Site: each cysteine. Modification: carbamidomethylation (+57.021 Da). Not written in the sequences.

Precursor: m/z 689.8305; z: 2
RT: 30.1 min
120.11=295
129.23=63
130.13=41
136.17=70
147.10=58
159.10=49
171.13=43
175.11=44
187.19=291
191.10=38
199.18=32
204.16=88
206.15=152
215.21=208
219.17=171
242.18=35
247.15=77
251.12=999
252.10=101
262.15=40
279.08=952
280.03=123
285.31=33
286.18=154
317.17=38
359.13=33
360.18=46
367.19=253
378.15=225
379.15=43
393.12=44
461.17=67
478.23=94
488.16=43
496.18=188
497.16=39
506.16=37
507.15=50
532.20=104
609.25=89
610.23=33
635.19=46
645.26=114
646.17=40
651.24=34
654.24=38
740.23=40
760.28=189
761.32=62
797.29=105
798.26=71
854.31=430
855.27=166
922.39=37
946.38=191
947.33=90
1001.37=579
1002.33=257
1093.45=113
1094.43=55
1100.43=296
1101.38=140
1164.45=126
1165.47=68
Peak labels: 147.10 is y1, 204.16 is y2, 367.19 is y3, 496.18 is y4, 609.25 is y5, 740.23 is y6, 797.29 is y7, 854.31 is y8, 1001.37 is y9, 1100.43 is y10, 279.08 is b2, 378.15 is b3, 478.23 is y4-H2O, 360.18 is b3-H2O, 507.15 is b4-H2O, 251.12 is a2, 120.11 is imm. F, 379.15 is b3 iso1, 610.23 is y5 iso1, 855.27 is y8 iso1, 1002.33 is y9 iso1, 1101.38 is y10 iso1
What it could be: {"MFVFGGMIEYGK": "very strong, 99%"}
Modified residues: none
Monoisotopic mass: 1377.6461 Da
Precursor error: +0.2 ppm
Bonds covered: 10 of 11
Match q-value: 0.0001
Protein's organism: Drosophila melanogaster
Stretches of unproven order: M1-F2

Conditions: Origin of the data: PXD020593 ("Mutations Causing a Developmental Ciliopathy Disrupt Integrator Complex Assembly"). Species listed for the study: Drosophila melanogaster and Homo sapiens. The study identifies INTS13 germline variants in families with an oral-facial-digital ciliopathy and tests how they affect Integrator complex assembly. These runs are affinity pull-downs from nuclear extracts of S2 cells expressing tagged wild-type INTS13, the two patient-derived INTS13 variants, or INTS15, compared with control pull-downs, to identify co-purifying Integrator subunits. The sample: strain: S2. Proteins were subjected to digestion with trypsin. The data come from Orbitrap Fusion. Fragment masses are of low resolution, good to about 0.5 m/z.